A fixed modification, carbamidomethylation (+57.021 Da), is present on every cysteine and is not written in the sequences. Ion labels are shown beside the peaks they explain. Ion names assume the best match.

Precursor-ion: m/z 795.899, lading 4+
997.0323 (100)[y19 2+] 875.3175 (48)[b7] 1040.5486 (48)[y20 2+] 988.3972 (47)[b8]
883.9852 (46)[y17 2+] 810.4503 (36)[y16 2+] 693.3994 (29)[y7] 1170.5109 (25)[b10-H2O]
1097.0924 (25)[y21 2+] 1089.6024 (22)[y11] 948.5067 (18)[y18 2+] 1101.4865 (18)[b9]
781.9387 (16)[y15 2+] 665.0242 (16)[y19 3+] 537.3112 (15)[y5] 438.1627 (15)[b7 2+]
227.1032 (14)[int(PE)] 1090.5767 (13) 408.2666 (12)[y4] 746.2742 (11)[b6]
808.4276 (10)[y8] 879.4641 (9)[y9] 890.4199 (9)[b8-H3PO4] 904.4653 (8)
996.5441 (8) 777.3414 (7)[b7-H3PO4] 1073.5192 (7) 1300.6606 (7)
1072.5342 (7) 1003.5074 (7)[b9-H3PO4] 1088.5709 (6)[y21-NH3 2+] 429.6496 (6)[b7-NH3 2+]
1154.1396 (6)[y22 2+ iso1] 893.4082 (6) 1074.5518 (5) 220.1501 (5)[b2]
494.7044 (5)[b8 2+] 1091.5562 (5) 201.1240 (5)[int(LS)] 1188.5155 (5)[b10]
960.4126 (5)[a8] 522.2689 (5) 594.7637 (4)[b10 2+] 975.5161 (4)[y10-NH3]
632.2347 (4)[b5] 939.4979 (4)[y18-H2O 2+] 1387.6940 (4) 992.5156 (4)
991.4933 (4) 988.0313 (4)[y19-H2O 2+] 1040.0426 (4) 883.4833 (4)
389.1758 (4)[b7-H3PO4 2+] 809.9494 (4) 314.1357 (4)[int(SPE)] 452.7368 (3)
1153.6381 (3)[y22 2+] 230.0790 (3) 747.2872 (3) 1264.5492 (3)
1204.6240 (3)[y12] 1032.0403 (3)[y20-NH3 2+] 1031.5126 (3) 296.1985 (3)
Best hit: R[+6.0201]GS[+79.9663]MNNELLSPEFGPVR[+6.0201]DPLADGVEGLGR[+6.0201]
Estimated confidence: almost certain, 99%
Calculated monoisotopic mass: 3179.5569 Da
Explained intensity: 86%
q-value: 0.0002
Protein: Membrane-associated phosphatidylinositol transfer protein 1 (PITPNM1, O00562)
Precursor neutral mass: 3179.567 Da

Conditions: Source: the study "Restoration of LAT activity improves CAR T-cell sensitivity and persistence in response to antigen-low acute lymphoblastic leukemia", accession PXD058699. Derived from Homo sapiens. Conditions of this sample: strain: Jurkat (CD22BBz CAR clone) co-incubated with NALM6; material: cells; time: 15 min co-incubation; extract: phosphopeptides (TiO2 and Fe-NTA enrichment); fraction: high pH fraction 11. The peptides come from proteins digested with trypsin. How were the spectra acquired? On Q Exactive HF-X, using HCD.